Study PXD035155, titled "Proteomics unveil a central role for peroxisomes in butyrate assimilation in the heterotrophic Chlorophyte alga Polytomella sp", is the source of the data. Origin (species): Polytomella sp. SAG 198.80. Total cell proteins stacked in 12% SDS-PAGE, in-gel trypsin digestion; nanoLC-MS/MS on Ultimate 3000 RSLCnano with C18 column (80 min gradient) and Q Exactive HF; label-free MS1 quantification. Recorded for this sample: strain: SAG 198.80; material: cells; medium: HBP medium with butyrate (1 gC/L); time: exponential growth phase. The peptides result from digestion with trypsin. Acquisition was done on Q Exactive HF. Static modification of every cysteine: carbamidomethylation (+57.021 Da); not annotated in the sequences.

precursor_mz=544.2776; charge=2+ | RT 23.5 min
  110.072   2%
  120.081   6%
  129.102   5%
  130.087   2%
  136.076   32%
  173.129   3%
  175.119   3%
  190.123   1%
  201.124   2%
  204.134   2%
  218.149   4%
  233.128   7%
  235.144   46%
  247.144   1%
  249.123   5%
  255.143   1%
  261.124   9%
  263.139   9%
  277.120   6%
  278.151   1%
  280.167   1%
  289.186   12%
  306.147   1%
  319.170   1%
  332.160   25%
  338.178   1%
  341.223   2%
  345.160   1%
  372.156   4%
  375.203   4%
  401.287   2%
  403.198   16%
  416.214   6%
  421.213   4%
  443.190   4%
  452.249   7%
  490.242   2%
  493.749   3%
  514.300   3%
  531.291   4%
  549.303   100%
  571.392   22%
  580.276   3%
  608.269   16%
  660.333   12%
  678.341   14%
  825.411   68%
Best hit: YVFEPYAAK - 99%
Modified residues: none; Formula: C54H74N10O14; Precursor mass error: +1.9 ppm; Intensity explained: 80%; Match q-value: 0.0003; Order not fixed by the main ion series: Y1-V2, A8-K9
Fragment ions: 120.081 [imm F], 129.102 [y1-18], 130.087 [y1-17], 136.076 [imm Y], 201.124 [y2-17], 218.149 [y2], 233.128 [internal PY-28], 235.144 [a2], 247.144 [internal VF], 249.123 [internal FE-28], 261.124 [internal PY], 263.139 [b2], 277.120 [internal FE], 289.186 [y3], 332.160 [internal PYA], 403.198 [internal PYAA], 452.249 [y4], 549.303 [y5], 660.333 [y6-18], 678.341 [y6], 825.411 [y7]